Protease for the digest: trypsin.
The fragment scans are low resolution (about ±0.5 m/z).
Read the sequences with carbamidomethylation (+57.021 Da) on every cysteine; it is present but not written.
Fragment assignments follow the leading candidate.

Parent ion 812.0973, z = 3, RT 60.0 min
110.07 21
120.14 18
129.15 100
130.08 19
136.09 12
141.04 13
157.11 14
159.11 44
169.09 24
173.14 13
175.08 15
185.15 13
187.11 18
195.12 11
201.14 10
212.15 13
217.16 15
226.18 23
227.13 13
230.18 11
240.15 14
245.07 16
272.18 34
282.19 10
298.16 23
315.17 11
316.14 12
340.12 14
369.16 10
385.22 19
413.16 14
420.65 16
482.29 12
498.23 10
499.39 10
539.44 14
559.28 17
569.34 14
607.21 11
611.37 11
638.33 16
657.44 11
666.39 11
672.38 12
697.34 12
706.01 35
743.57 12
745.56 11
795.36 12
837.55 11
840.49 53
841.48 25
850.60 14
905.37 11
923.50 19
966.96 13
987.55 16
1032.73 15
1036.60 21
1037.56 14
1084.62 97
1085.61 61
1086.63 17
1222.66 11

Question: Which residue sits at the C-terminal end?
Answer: Arginine, i.e. R.

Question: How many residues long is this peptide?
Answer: 22 amino acid residues.

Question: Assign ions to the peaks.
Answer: [(1084.62, "y10"), (1085.61, "y10 13C"), (840.49, "y8"), (159.11, "imm. W"), (272.18, "y2"), (841.48, "y8 13C"), (226.18, "b2"), (1036.60, "b10"), (923.50, "b9"), (120.14, "imm. F"), (559.28, "y5"), (987.55, "y9"), (175.08, "y1"), (157.11, "y1-H2O or b3++"), (1037.56, "b10 13C"), (743.57, "y7"), (697.34, "b7"), (672.38, "y6"), (837.55, "b15-H2O++"), (1222.66, "b11"), (607.21, "y11++"), (201.14, "y3++")]

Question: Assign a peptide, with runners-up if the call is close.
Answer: KPSPAESPELWKPFPAIASEPR
P(correct): 0.99